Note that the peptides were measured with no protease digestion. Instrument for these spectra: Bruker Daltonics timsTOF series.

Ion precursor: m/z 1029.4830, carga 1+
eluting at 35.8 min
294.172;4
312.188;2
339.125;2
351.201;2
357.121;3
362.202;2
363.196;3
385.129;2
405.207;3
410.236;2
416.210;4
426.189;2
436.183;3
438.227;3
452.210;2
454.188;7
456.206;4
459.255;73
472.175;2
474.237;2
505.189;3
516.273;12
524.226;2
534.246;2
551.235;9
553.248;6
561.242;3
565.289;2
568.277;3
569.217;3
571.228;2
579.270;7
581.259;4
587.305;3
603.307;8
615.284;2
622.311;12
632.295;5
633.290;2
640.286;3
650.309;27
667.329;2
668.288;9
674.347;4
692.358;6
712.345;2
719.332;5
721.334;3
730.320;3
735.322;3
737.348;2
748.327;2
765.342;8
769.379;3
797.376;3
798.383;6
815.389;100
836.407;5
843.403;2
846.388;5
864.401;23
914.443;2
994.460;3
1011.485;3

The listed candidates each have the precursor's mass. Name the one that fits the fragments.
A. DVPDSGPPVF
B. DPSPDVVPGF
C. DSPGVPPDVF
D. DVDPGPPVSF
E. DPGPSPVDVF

It's A: DVPDSGPPVF. Counting the matched b and y ions gives 10 for A, 2 for B, 6 for C, 5 for D and 6 for E.

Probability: 0.99
Peak identities: 815.389: y8, 459.255: y4, 864.401: b9, 516.273: y5, 668.288: b7, 551.235: internal-PDSGPP, 765.342: b8, 603.307: y6, 454.188: internal-PDSGP, 836.407: a9, 846.388: b9-H2O, 797.376: y8-H2O, 1011.485: precursor-H2O, 640.286: a7, 351.201: internal-GPPV, 362.202: y3, 571.228: b6, 914.443: y9, 737.348: a8